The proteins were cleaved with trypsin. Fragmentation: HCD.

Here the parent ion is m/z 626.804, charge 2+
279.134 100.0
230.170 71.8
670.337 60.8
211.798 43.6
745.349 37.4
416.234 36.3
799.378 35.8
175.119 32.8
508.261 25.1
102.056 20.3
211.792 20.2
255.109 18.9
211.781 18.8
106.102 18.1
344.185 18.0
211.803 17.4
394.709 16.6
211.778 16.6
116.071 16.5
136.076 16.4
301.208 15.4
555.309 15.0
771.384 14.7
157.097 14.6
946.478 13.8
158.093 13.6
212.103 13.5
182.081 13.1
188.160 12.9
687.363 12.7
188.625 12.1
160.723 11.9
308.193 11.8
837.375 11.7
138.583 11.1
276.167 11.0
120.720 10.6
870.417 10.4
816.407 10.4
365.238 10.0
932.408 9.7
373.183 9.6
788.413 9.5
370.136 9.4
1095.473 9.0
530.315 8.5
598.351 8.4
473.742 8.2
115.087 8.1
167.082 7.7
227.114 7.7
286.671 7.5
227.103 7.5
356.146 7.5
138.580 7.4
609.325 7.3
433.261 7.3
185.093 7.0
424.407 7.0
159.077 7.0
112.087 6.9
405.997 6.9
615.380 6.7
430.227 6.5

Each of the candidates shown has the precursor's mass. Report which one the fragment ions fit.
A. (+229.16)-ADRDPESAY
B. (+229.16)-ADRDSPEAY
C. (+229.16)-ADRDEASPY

C, namely (+229.16)-ADRDEASPY. Matching b and y ions: 6 for A, 6 for B and 8 for C.

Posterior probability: 99%
Annotation: y1 at 182.081, y2 at 279.134, y7 at 837.375, b1 at 301.208, b2 at 416.234, b4 at 687.363, b4++ at 344.185, b5 at 816.407, b3-NH3 at 555.309, b4-NH3 at 670.337, b5-NH3 at 799.378, b6-NH3 at 870.417, a5 at 788.413, imm(E) at 102.056, imm(R-NH3) at 112.087, imm(Y) at 136.076, whole tag at 230.170